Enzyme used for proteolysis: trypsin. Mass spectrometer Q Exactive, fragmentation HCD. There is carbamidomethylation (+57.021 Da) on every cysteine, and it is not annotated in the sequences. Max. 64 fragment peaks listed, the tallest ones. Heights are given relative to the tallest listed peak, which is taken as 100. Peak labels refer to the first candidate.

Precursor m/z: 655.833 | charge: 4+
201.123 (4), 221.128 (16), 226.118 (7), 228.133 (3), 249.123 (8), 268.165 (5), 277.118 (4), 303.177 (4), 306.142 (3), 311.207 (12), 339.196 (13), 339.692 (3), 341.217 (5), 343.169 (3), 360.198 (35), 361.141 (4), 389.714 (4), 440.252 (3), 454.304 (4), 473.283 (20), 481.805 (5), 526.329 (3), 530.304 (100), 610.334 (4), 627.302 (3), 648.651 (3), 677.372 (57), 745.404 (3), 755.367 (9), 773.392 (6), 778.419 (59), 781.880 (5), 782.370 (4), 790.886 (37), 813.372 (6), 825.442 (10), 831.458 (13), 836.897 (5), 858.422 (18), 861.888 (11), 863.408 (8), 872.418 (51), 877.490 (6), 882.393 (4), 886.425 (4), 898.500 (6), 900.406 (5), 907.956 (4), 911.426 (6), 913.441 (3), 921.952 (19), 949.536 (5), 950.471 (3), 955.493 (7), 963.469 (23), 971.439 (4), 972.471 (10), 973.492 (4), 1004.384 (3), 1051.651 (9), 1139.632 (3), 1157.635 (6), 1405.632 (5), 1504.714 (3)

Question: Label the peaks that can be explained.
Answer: 303.177 [y2+ +QR], 360.198 [y3+ +G], 473.283 [y4+ +L], 530.304 [y5+ +G], 677.372 [y6+ +F], 778.419 [y7+ +T], 389.714 [y7++], 877.490 [y8+ +V], 825.442 [y15++], 226.118 [b3+ +APG], 440.252 [b5+ +IT], 813.372 [b9+], 900.406 [b10+ +S], 971.439 [b11+ +A], 755.367 [b16++], 790.886 [b17++ +A], 872.418 [b18++ +Y], 921.952 [b19++ +V], 972.471 [b20++ +T], 343.169 [y3-NH3+], 882.393 [b10-H2O+], 781.880 [b17-H2O++], 782.370 [b17-NH3++], 863.408 [b18-H2O++], 913.441 [b19-NH3++], 963.469 [b20-H2O++], 201.123 [int. VT], 221.128 [int. TF-CO], 228.133 [int. GLG], 249.123 [int. TF], 268.165 [int. PGI], 306.142 [int. TFG], 610.334 [int. PLRGDA]

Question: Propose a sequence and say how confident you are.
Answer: APGITSGNDSAPLRGDAYVTFGLGQR, probability 99%